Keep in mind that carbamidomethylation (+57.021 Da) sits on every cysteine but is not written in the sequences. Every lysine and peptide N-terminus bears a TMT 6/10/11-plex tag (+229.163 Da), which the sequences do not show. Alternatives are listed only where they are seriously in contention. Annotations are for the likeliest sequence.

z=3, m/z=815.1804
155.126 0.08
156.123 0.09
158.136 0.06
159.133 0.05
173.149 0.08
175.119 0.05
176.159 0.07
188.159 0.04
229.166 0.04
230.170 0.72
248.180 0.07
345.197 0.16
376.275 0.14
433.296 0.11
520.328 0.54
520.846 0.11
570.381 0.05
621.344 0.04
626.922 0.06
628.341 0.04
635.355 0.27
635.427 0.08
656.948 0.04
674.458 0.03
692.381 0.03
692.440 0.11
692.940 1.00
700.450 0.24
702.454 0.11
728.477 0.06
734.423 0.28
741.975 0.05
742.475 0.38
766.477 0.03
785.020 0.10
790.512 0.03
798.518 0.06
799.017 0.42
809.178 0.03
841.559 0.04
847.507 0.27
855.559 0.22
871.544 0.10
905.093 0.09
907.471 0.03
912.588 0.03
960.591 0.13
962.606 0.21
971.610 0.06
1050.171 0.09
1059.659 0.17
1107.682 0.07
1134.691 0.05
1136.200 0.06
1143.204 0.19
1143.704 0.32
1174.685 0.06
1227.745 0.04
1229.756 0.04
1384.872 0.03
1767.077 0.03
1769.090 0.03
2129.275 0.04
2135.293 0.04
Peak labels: 230.170 [cleaved tag]; 345.197 [b1]; 376.275 [y1]; 433.296 [y2]; 520.328 [y3]; 635.355 [y4]; 635.427 [b5^2]; 674.458 [a2]; 692.940 [b6^2]; 700.450 [y13^3]; 702.454 [b2]; 734.423 [y5]; 742.475 [b7^2]; 766.477 [y10^2]; 799.017 [b8^2]; 809.178 [precursor-H2O^3]; 847.507 [y6]; 855.559 [b9^2]; 871.544 [y12^2]; 905.093 [b10^2]; 912.588 [b4]; 960.591 [y7]; 962.606 [b11^2]; 1050.171 [y13^2]; 1059.659 [y8]; 1174.685 [y9]; 1384.872 [b6]
Candidate: DKPLKDVIIVDSGK
Match confidence: high, 99%
Monoisotopic mass: 2442.5233 Da | Explained intensity: 71% | Cleavages seen: 12 of 13 | Source protein: Peptidyl-prolyl cis-trans isomerase B (Ppib, P24369) | Location: 191-204 | Precursor neutral mass: 2442.519 Da | Order taken from the database: P3-L4

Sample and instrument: The sample was sourced from Mus musculus. Conditions of this sample: material: primary lung fibroblasts; tmt channels: control, hypoosmotic, hyperosmotic, low temperature, high temperature (duplicates) mixed in one run. Proteins were proteolysed with trypsin. Spectra were recorded on Q Exactive using HCD fragmentation.